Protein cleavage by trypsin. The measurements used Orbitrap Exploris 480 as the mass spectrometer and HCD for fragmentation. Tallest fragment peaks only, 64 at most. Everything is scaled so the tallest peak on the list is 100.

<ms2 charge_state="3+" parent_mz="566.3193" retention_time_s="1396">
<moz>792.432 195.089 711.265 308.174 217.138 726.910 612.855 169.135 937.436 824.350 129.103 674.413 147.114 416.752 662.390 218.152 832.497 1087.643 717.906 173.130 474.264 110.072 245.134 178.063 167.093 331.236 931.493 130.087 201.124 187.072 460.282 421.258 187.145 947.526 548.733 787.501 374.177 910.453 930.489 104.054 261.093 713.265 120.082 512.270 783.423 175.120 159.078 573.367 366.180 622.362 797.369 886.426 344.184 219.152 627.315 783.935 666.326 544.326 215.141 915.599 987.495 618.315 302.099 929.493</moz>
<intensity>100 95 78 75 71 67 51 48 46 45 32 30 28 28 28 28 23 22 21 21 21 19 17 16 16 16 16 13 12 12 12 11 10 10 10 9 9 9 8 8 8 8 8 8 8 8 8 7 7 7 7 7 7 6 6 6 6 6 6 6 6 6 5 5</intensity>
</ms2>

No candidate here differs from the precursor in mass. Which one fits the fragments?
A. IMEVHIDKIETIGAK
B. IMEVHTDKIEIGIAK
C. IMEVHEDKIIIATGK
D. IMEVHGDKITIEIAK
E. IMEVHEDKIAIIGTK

D, peptide IMEVHGDKITIEIAK.

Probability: 0.99
Assigned peaks: {"immonium M": 104.054, "immonium H": 110.072, "y1-H2O": 129.103, "y1-NH3": 130.087, "y1": 147.114, "HG-CO internal": 167.093, "IT-CO internal": 187.145, "HG internal": 195.089, "y2-NH3": 201.124, "IT internal": 215.141, "a2": 217.138, "y2": 218.152, "b2": 245.134, "ME internal": 261.093, "y3": 331.236, "TIE internal": 344.184, "EVH internal": 366.180, "b3": 374.177, "y4": 460.282, "b9++": 512.270, "y10++": 544.326, "y5": 573.367, "y11++": 612.855, "y12++": 662.390, "y6": 674.413, "y13-H2O++": 717.906, "y13++": 726.910, "y14-H2O++": 783.423, "y7": 787.501, "y14++": 792.432, "b8": 910.453, "y8": 915.599, "y10": 1087.643}